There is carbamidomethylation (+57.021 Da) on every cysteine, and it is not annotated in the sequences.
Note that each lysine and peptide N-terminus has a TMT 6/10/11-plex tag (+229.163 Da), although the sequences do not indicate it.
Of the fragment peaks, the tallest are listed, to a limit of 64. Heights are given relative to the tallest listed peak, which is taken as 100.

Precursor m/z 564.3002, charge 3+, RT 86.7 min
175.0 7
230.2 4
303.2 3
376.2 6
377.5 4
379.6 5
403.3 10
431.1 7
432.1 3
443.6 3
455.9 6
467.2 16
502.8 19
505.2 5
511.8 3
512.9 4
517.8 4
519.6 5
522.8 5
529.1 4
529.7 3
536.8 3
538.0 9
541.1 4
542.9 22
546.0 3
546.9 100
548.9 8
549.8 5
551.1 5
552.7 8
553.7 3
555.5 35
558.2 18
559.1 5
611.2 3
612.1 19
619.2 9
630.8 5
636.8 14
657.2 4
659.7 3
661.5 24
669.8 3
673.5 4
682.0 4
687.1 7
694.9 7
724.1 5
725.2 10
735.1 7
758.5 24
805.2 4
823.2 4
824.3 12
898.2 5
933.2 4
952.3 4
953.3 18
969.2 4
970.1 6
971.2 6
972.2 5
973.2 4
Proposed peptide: FLEWQAQQQQR - 0.90
PTMs: only the fixed ones
Theoretical neutral mass: 1689.8790 Da
Mass error: -0.1 ppm
Explained intensity: 20%
Cleavages seen: 7 of 10
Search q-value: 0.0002
Taxon: Mus musculus
Measured neutral mass: 1689.879 Da
Assigned peaks: 175.0 = y1, 303.2 = y2, 379.6 = y6²⁺, 403.3 = b4²⁺, 431.1 = y3, 443.6 = y7²⁺, 467.2 = b5²⁺, 502.8 = b6²⁺, 536.8 = y8²⁺, 619.2 = b3, 687.1 = y5, 758.5 = y6 or b10²⁺, 805.2 = b4

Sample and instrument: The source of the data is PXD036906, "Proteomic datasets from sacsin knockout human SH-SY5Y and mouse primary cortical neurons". The sample was taken from Mus musculus. The proteins had been digested by trypsin. Which fragmentation method? CID. The fragment scans are low resolution (about ±0.5 m/z).